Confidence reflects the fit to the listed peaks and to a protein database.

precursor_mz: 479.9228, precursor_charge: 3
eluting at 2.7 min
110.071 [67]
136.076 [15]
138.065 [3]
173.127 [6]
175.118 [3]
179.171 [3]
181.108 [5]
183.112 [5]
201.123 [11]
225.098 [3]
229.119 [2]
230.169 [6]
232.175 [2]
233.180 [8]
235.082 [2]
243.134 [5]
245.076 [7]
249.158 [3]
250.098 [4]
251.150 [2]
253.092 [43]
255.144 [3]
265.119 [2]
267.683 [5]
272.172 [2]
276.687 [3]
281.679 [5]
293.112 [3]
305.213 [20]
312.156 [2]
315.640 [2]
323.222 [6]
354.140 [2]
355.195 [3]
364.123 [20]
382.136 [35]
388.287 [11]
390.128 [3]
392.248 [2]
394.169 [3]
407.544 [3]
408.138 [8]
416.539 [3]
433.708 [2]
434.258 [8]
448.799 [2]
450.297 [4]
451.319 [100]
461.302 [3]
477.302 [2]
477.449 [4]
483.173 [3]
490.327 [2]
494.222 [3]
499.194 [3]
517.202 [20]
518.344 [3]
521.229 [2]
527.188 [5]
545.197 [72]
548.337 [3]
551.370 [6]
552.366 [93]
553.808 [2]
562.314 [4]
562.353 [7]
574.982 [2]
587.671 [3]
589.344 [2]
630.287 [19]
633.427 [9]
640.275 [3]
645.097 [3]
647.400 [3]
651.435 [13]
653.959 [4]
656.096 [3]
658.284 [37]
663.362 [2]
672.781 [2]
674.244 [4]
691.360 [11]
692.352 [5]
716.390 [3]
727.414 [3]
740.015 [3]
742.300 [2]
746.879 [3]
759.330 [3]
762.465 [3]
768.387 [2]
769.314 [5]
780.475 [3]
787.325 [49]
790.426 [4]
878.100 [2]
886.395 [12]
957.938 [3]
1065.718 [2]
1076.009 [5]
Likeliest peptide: HDEYLEVTK(+304.21) (confidence 99%)
Modified residues: a TMTpro tag on K9
Intensity explained: 77%
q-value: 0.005
Observed mass: 1436.747 Da
Stretches of unproven order: H1-D2
Assignments: [(451.319, "y1"), (552.366, "y2"), (545.197, "b4"), (110.071, "imm H"), (787.325, "b6"), (253.092, "b2"), (658.284, "b5"), (382.136, "b3"), (517.202, "a4"), (305.213, "cleaved tag"), (364.123, "b3-H2O"), (630.287, "a5"), (136.076, "imm Y"), (651.435, "y3"), (886.395, "b7"), (201.123, "int. VT"), (633.427, "y3-H2O"), (408.138, "int. DEY"), (245.076, "int. DE"), (173.127, "int. VT-CO"), (183.112, "int. VT-H2O"), (769.314, "b6-H2O"), (267.683, "y2-H2O(2+)"), (527.188, "b4-H2O"), (243.134, "int. LE"), (494.222, "b8(2+)"), (276.687, "y2(2+)"), (759.330, "a6"), (762.465, "y4-H2O"), (640.275, "b5-H2O"), (780.475, "y4"), (394.169, "b6(2+)"), (225.098, "a2"), (390.128, "int. DEY-H2O"), (293.112, "int. EY"), (354.140, "a3"), (229.119, "int. EV"), (235.082, "b2-H2O"), (265.119, "int. EY-CO")]

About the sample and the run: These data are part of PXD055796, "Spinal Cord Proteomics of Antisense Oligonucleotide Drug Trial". Sampled organism(s): Homo sapiens. Sample details: run type: fraction series; material: spinal cord tissue; extract: high-pH reversed-phase peptide fraction; fraction: 43. Protein digestion was performed with trypsin. These are HCD spectra acquired on Orbitrap Astral.